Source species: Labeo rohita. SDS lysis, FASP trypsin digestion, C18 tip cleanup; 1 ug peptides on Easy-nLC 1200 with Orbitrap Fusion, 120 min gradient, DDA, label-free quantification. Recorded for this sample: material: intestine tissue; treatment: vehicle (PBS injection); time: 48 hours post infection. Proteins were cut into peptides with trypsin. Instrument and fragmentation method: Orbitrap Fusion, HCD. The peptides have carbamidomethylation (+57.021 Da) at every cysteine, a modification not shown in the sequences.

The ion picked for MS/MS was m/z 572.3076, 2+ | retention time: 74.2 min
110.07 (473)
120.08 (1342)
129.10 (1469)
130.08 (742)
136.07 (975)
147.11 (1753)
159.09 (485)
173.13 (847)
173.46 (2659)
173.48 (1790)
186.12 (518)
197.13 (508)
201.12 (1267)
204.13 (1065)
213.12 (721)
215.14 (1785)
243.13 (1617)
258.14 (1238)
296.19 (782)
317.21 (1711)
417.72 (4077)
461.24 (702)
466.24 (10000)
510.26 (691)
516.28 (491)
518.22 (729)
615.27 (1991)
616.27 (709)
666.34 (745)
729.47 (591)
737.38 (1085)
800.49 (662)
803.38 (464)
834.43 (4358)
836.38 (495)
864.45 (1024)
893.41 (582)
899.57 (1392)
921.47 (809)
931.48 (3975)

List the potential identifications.
[+42.0106]-AVPPAYADLGK
Conf.: near certain

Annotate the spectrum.
y1-H2O 129.10
y1-NH3 130.08
Imm-Y 136.07
y1 147.11
y2-H2O 186.12
internal VP 197.13
y2 204.13
b2 213.12
y3 317.21
y8^2 417.72
y9^2 466.24
internal PAYAD 518.22
internal PPAYAD 615.27
y6 666.34
y7 737.38
y8 834.43
y9 931.48

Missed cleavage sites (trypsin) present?
The peptide contains none.

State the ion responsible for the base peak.
What appears at m/z 466.24 is y9^2, namely the last 9 residues (PPAYADLGK), charge 2+.

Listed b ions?
b2.

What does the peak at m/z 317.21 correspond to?
m/z 317.21 is assigned as y3, that is, the last 3 residues (LGK), charge 1+.